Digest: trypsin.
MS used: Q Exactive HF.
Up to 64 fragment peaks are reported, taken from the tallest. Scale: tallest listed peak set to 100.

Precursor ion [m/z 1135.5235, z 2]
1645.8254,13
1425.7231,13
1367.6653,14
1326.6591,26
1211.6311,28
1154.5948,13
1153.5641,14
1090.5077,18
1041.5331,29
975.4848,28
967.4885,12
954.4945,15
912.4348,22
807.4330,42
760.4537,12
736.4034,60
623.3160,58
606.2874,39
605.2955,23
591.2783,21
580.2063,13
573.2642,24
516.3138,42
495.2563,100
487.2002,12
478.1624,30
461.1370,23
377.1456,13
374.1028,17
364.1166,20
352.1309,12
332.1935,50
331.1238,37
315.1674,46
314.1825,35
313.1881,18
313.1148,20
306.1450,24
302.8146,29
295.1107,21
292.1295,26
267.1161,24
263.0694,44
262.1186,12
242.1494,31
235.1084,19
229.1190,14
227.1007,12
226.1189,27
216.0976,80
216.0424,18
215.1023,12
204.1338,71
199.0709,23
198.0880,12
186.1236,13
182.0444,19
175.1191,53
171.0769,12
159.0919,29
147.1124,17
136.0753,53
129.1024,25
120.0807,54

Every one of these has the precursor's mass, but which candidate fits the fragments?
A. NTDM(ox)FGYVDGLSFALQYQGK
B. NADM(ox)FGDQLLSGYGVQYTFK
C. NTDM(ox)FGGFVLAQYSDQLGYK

Candidate A: NTDM(ox)FGYVDGLSFALQYQGK. How many b and y ions match? 16 for A, 1 for B and 5 for C.

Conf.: confident, 99%
Fragment annotation: 120.0807 is imm(F) | 129.1024 is y1-H2O | 136.0753 is imm(Y) | 147.1124 is y1 | 186.1236 is y2-H2O | 198.0880 is b2-H2O | 199.0709 is b2-NH3 | 204.1338 is y2 | 215.1023 is internal VD | 216.0976 is b2 | 235.1084 is internal SF | 242.1494 is internal LQ | 263.0694 is internal DM(ox) | 267.1161 is internal M(ox)F-CO | 292.1295 is internal QY | 295.1107 is internal M(ox)F | 306.1450 is internal SFA | 313.1148 is b3-H2O | 313.1881 is internal ALQ | 314.1825 is y3-H2O | 315.1674 is y3-NH3 | 331.1238 is b3 | 332.1935 is y3 | 352.1309 is internal M(ox)FG | 364.1166 is internal TDM(ox) | 461.1370 is b4-NH3 | 478.1624 is b4 | 495.2563 is y4 | 606.2874 is y5-NH3 | 623.3160 is y5 | 736.4034 is y6 | 807.4330 is y7 | 954.4945 is y8 | 1041.5331 is y9 | 1211.6311 is y11 | 1326.6591 is y12 | 1425.7231 is y13 | 1645.8254 is y15